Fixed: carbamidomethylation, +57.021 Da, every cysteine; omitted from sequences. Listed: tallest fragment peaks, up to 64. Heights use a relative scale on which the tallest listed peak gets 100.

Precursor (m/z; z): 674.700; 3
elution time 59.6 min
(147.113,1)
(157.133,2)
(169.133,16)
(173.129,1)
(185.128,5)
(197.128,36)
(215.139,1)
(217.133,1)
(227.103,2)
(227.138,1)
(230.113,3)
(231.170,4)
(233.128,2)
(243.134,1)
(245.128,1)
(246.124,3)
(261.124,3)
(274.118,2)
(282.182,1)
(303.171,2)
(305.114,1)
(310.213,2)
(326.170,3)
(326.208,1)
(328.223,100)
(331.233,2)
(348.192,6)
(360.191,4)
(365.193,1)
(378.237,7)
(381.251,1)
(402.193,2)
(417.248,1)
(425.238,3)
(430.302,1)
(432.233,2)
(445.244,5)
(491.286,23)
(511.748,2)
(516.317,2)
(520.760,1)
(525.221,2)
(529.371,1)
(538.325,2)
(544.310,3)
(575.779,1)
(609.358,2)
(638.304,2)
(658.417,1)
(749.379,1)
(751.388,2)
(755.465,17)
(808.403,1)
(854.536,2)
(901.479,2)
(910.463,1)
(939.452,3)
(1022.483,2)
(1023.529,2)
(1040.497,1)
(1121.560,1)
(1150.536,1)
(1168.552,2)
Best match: SWGGHIIGMTQVPEVVLAK
P(correct): 0.99
Modifications: none
Formula: C92H148N24O25S
Matched intensity: 18%
Cleavages seen: 14 of 18
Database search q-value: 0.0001
Protein match: S-methyl-5'-thioadenosine phosphorylase (PSYICH_LOCUS4001, A0A9P0CIG5)
Species: Psylliodes chrysocephalus
Neutral mass: 2021.078 Da
Fragment assignments:
(147.113,1) y1
(157.133,2) ?
(169.133,16) ?
(173.129,1) ?
(185.128,5) ?
(197.128,36) ?
(215.139,1) ?
(217.133,1) ?
(227.103,2) ?
(227.138,1) ?
(230.113,3) ?
(231.170,4) ?
(233.128,2) ?
(243.134,1) ?
(245.128,1) ?
(246.124,3) a2
(261.124,3) ?
(274.118,2) b2
(282.182,1) ?
(303.171,2) ?
(305.114,1) ?
(310.213,2) ?
(326.170,3) ?
(326.208,1) ?
(328.223,100) ?
(331.233,2) y3
(348.192,6) ?
(360.191,4) ?
(365.193,1) ?
(378.237,7) y7++
(381.251,1) ?
(402.193,2) ?
(417.248,1) ?
(425.238,3) ?
(430.302,1) y4
(432.233,2) ?
(445.244,5) ?
(491.286,23) ?
(511.748,2) b10-H2O++
(516.317,2) ?
(520.760,1) ?
(525.221,2) b5
(529.371,1) y5
(538.325,2) ?
(544.310,3) ?
(575.779,1) b11-H2O++
(609.358,2) ?
(638.304,2) b6
(658.417,1) y6
(749.379,1) ?
(751.388,2) b7
(755.465,17) y7
(808.403,1) b8
(854.536,2) y8
(901.479,2) ?
(910.463,1) ?
(939.452,3) b9
(1022.483,2) b10-H2O
(1023.529,2) ?
(1040.497,1) b10
(1121.560,1) ?
(1150.536,1) b11-H2O
(1168.552,2) b11

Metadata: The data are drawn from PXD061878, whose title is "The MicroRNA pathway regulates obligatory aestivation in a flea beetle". The sample originates from Psylliodes chrysocephalus. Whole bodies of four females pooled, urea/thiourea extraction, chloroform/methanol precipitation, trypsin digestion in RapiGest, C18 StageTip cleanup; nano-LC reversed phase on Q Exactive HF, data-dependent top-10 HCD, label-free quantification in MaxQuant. The sample: material: whole body, adult females (pool of 4). Protease used: trypsin. Ions fragmented via HCD.